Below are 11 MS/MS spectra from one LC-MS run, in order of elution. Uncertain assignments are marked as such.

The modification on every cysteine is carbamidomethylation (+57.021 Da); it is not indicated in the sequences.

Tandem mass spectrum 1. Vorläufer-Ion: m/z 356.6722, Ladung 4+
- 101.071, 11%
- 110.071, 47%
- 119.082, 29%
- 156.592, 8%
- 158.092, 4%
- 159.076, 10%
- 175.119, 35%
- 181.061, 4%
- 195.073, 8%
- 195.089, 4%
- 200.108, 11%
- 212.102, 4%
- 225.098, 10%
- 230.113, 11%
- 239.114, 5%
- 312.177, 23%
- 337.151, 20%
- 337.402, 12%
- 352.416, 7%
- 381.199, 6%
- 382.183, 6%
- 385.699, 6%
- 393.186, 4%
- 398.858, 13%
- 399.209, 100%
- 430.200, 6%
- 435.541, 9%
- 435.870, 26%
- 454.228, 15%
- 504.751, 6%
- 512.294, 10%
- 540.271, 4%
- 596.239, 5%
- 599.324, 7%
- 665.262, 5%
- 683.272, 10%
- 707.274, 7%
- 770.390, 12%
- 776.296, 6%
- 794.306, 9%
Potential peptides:
- TQDATHGNSLSHR [0.99]
Calculated mass: 1422.6600 Da; Bond coverage: 10 of 12
Assignments: imm(Q) = 101.07; imm(H) = 110.07; y2^2 = 156.59; y1-17 = 158.09; y1 = 175.12; internal HG = 195.09; y3^2 = 200.11; b2-18 = 212.10; internal SH = 225.10; b2 = 230.11; internal TH = 239.11; y2 = 312.18; p-17^4 = 352.42; y3-18 = 381.20; y3-17 = 382.18; y7^2 = 385.70; y11^3 = 398.86; y3 = 399.21; y8^2 = 454.23; y9^2 = 504.75; y4 = 512.29; y10^2 = 540.27; y5 = 599.32; y7 = 770.39

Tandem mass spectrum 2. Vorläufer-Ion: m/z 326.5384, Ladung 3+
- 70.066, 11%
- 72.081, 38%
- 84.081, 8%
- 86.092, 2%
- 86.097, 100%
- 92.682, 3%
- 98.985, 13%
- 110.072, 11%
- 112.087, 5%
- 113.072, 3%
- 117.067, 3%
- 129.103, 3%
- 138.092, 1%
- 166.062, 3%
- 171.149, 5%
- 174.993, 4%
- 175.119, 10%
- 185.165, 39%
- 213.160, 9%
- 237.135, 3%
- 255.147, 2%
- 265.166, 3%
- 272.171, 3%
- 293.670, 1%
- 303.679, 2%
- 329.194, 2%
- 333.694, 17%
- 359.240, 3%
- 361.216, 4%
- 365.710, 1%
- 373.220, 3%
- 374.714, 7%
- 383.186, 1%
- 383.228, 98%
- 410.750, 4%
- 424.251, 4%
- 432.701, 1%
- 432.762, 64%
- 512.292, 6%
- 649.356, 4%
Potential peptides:
- LVVHRTPR [0.99]
Calculated mass: 976.5930 Da; Bond coverage: 7 of 7
Assignments: imm(P) = 70.07; imm(V) = 72.08; imm(L/I) = 86.10; imm(H) = 110.07; imm(R-17) = 112.09; y1 = 175.12; a2 = 185.17; b2 = 213.16; internal VH = 237.14; y2-17 = 255.15; y4^2 = 265.17; y2 = 272.17; y5^2 = 333.69; y3 = 373.22; y6-17^2 = 374.71; y6^2 = 383.23; y7-17^2 = 424.25; y7^2 = 432.76; y4-17 = 512.29; y5-17 = 649.36

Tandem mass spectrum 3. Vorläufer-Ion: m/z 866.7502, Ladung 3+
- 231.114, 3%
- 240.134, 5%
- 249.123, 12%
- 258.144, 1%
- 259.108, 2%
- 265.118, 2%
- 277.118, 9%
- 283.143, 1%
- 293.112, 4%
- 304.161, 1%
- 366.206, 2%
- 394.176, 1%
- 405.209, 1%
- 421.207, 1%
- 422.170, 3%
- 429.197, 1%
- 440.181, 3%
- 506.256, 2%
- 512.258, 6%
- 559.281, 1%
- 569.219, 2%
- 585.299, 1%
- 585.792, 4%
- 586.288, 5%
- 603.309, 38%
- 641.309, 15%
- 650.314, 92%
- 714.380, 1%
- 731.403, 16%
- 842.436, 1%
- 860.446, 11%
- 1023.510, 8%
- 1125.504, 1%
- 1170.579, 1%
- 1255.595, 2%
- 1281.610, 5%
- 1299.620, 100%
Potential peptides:
- FIDEHMAVLNEHFTLEHGRM[+15.9949]R [0.50]
- FIDEHM[+15.9949]AVLNEHFTLEHGRMR [0.05]
Assignments (best match): y3-17^2 = 231.11; internal FT = 249.12; b10^2 = 585.79; b10^2 13C = 586.29; b11-18^2 = 641.31; b11^2 = 650.31; b10 = 1170.58; b11-18 = 1281.61; b11 = 1299.62

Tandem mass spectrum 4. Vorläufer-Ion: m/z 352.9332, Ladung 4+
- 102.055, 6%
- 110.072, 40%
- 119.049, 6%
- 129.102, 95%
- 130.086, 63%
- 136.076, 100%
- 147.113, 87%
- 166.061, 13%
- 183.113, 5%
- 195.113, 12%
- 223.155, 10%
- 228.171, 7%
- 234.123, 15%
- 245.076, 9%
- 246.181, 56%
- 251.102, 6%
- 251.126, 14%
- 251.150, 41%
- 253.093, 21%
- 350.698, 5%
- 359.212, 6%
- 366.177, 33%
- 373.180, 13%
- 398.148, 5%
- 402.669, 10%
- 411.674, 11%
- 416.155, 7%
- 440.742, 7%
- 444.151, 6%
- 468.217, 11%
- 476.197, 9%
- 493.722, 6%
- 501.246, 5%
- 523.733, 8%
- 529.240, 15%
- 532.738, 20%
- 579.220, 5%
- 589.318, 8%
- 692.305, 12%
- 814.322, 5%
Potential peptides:
- LHDYYKDEVVK [0.99]
Calculated mass: 1407.7034 Da; Bond coverage: 9 of 10
Assignments: imm(E) = 102.06; imm(H) = 110.07; y1-18 = 129.10; y1-17 = 130.09; imm(Y) = 136.08; y1 = 147.11; a2 = 223.16; y2-18 = 228.17; internal DE = 245.08; y2 = 246.18; b2 = 251.15; internal HD = 253.09; y6-17^2 = 350.70; y6^2 = 359.21; b3 = 366.18; internal HDY = 416.16; y7^2 = 440.74; b7^2 = 468.22; a4 = 501.25; b8-18^2 = 523.73; b4 = 529.24; b8^2 = 532.74; internal HDYY = 579.22; y5 = 589.32; b5 = 692.31

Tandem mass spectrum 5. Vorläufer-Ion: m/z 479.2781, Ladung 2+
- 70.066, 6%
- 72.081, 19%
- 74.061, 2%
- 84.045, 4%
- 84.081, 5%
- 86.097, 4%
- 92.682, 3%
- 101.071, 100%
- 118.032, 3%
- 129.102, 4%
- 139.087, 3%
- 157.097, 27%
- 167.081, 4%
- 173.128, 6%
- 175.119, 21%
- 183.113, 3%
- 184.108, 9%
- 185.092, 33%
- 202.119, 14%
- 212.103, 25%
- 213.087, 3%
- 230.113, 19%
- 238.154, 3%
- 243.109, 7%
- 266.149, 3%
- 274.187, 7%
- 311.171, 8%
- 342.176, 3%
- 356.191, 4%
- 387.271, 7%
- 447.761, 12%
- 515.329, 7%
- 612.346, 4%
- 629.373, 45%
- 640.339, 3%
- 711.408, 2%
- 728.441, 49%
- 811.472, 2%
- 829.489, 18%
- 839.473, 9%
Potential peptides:
- QTVNQIVR [0.75]
Assignments: imm(V) = 72.08; imm(T) = 74.06; imm(Q-17) = 84.05; imm(L/I) = 86.10; a1 = 101.07; y1 = 175.12; a2 = 202.12; b2-18 = 212.10; b2-17 = 213.09; b2 = 230.11; internal NQ = 243.11; y2 = 274.19; b3-18 = 311.17; internal VNQ = 342.18; internal NQI = 356.19; y3 = 387.27; y4 = 515.33; y5-17 = 612.35; y5 = 629.37; y6-17 = 711.41; y6 = 728.44; y7-18 = 811.47; y7 = 829.49

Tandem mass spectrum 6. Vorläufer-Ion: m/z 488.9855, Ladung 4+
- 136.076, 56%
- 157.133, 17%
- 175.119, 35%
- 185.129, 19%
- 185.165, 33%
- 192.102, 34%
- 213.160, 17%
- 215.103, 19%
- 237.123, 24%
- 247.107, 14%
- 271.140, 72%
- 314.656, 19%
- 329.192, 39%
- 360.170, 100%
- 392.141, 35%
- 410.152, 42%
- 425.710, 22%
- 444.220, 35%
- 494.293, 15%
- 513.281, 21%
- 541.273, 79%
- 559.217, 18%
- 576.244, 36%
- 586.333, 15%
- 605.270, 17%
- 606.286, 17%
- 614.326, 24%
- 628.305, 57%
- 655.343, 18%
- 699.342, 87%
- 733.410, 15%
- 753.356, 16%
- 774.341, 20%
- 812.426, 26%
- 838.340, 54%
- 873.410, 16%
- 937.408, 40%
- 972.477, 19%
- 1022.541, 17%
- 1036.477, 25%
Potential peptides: none found

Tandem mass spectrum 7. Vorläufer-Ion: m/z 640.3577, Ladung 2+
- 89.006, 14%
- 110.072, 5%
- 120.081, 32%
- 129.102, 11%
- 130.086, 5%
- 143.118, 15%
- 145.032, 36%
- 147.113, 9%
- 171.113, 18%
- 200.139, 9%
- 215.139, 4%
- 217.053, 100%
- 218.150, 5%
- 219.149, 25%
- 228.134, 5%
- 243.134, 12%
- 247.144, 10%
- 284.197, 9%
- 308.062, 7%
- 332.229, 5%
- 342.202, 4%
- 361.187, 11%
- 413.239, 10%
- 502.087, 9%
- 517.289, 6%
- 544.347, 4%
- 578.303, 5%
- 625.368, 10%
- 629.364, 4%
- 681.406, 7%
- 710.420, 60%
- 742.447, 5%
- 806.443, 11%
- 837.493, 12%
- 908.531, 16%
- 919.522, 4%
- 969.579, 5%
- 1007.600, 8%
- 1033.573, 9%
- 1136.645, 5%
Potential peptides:
- FVNILM[+15.9949]VDGKK [0.99]
Calculated mass: 1278.7006 Da; Bond coverage: 5 of 10
Assignments: imm(F) = 120.08; y1-18 = 129.10; y1-17 = 130.09; y1 = 147.11; a2 = 219.15; b2 = 247.14; y3 = 332.23; b3 = 361.19; y9^2 = 517.29; y6-64 = 629.36; y7-64 = 742.45; y7 = 806.44; y8 = 919.52; y9-64 = 969.58; y9 = 1033.57

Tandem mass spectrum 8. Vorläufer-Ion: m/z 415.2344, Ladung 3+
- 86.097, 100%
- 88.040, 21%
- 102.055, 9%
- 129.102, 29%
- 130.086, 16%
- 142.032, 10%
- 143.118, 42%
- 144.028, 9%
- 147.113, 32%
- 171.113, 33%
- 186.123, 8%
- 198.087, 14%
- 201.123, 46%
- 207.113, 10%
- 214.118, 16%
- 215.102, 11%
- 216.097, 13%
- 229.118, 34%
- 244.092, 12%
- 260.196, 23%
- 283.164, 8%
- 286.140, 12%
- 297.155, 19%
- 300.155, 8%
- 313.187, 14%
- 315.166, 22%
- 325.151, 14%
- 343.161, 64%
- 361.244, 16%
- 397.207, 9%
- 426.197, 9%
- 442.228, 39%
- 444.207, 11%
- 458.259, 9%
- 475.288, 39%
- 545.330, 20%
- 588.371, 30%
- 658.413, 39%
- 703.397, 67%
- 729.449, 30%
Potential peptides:
- VEGGVVDLNTLK [0.99]
Calculated mass: 1242.6820 Da; Bond coverage: 10 of 11
Assignments: imm(L/I) = 86.10; imm(D) = 88.04; imm(E) = 102.06; y1-18 = 129.10; y1-17 = 130.09; y1 = 147.11; internal NT-18 = 198.09; a2 = 201.12; internal GGV = 214.12; internal VD = 215.10; internal NT = 216.10; b2 = 229.12; internal EGG = 244.09; y2 = 260.20; b3 = 286.14; internal GGVV = 313.19; a4 = 315.17; b4-18 = 325.15; b4 = 343.16; y3 = 361.24; b5 = 442.23; internal DLNT = 444.21; y4-17 = 458.26; y4 = 475.29; y5 = 588.37; y6 = 703.40

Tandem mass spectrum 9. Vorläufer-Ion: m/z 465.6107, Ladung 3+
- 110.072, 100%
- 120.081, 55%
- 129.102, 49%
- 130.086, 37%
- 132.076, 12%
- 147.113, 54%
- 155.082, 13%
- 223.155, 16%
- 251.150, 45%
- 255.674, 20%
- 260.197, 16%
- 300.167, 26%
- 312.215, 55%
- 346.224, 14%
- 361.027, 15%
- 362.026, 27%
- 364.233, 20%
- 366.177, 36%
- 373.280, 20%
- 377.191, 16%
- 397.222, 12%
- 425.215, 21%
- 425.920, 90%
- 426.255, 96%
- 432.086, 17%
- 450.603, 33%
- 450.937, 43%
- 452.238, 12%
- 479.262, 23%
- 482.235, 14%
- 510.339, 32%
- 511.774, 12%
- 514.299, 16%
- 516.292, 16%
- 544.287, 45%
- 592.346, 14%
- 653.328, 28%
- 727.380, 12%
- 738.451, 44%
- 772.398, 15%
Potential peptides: unassigned

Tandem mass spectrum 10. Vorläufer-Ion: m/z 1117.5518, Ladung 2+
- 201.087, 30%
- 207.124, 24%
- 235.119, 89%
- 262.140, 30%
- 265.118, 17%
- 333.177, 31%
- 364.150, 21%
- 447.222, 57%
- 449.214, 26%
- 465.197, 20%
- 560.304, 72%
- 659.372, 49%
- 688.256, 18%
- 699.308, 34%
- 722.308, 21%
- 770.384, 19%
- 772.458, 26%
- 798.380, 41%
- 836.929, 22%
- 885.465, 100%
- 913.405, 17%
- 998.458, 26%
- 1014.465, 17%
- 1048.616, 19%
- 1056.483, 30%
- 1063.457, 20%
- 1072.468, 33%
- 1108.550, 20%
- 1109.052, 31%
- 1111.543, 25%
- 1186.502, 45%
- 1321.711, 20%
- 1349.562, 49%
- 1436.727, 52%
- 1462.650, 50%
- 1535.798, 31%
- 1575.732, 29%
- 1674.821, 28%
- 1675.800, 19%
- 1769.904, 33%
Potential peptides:
- AEYTPHVDTGDYIIVLNADK [0.99]
Calculated mass: 2233.0903 Da; Bond coverage: 15 of 19
Assignments: b2 = 201.09; internal PH-28 = 207.12; internal PH = 235.12; y2 = 262.14; internal YT = 265.12; y3 = 333.18; b3 = 364.15; y4 = 447.22; internal PHVD = 449.21; b4 = 465.20; y5 = 560.30; y6 = 659.37; b6 = 699.31; a7 = 770.38; y7 = 772.46; b7 = 798.38; y15^2 = 836.93; y16^2 = 885.47; b8 = 913.41; p-18^2 = 1108.55; p-18^2 13C = 1109.05; b11 = 1186.50; y12 = 1321.71; b12 = 1349.56; y13 = 1436.73; b13 = 1462.65; y14 = 1535.80; b14 = 1575.73; y16 = 1769.90

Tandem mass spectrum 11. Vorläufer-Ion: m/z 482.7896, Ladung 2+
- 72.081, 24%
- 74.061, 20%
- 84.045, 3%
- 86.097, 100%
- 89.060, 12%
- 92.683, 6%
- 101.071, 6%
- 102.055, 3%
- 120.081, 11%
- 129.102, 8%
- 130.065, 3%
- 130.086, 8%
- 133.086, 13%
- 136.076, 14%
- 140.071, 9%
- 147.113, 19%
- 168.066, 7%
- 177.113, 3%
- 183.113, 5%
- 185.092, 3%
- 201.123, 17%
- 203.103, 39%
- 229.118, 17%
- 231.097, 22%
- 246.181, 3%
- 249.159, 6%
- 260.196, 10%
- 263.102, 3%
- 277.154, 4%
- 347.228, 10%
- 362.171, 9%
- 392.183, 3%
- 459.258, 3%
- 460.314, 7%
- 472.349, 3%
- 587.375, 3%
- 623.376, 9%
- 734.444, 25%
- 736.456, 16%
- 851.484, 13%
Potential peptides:
- LDLYITVK [0.99]
Calculated mass: 963.5641 Da; Bond coverage: 7 of 7
Assignments: imm(V) = 72.08; imm(T) = 74.06; imm(L/I) = 86.10; y1-18 = 129.10; y1-17 = 130.09; imm(Y) = 136.08; y1 = 147.11; a2 = 201.12; b2 = 229.12; y2 = 246.18; internal LY-28 = 249.16; internal LY = 277.15; y3 = 347.23; internal DLY = 392.18; y4 = 460.31; y5 = 623.38; y6 = 736.46; y7 = 851.48

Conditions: Recorded for this sample: method: data-dependent acquisition. The protein sample was treated with trypsin for digestion. Fragmentation method: HCD.